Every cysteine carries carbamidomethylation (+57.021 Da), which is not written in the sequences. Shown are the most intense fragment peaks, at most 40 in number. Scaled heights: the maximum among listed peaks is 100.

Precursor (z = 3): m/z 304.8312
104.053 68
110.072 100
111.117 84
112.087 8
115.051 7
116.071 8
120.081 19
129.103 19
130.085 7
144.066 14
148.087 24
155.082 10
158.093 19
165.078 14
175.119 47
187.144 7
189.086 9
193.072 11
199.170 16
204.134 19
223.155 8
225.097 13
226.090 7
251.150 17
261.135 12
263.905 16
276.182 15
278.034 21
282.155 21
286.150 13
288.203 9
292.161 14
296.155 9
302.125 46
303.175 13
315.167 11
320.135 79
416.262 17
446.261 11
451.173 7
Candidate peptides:
* DTLHLEGK - strong
Modified residues: none | Elemental formula: C39H65N11O14 | Theoretical neutral mass: 911.4712 Da | Explained intensity: 22% | Residues whose order the peaks leave open: D1-L3, L5-E6, G7-K8
Identified fragments: imm(H) (110.072) | y1-H2O (129.103) | y1-NH3 (130.085) | a2 (189.086) | y2 (204.134) | y5²⁺ (292.161) | y3-H2O (315.167) | y4 (446.261)

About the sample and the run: The proteins were cleaved with trypsin. Spectra from Q Exactive HF, fragmentation method HCD.